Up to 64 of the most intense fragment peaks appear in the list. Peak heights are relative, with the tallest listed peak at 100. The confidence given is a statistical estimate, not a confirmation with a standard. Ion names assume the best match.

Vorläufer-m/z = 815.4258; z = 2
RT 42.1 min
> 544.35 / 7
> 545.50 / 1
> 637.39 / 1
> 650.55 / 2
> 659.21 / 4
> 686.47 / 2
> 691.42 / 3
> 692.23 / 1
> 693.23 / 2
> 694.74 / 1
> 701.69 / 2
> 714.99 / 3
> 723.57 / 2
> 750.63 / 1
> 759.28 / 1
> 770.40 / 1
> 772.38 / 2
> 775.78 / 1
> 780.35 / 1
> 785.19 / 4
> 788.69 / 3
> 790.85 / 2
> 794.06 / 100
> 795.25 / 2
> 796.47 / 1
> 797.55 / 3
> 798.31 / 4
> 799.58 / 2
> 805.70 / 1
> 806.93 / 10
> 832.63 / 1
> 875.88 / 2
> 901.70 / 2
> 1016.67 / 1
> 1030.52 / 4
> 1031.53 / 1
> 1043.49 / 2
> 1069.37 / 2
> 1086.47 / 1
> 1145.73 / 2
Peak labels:
544.35	y(4)
659.21	y(5)
772.38	y(6)
1030.52	y(8)
1145.73	y(9)
545.50	y(4)+i
1031.53	y(8)+i
Peptide: (+43.01)-IAEKDEEIDQLKR
How sure: likely
Competing matches: IAEK(+43.01)DEEIDQLKR (unlikely)
Localization is not certain.
Precursor neutral mass: 1628.837 Da

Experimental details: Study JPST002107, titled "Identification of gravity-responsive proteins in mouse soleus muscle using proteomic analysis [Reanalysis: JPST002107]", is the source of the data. Organism(s): Mus musculus. Proteolytic enzyme: trypsin. Instrument = LTQ Orbitrap Elite; fragmentation = CID. Expect fragment mass errors of up to 0.5 m/z.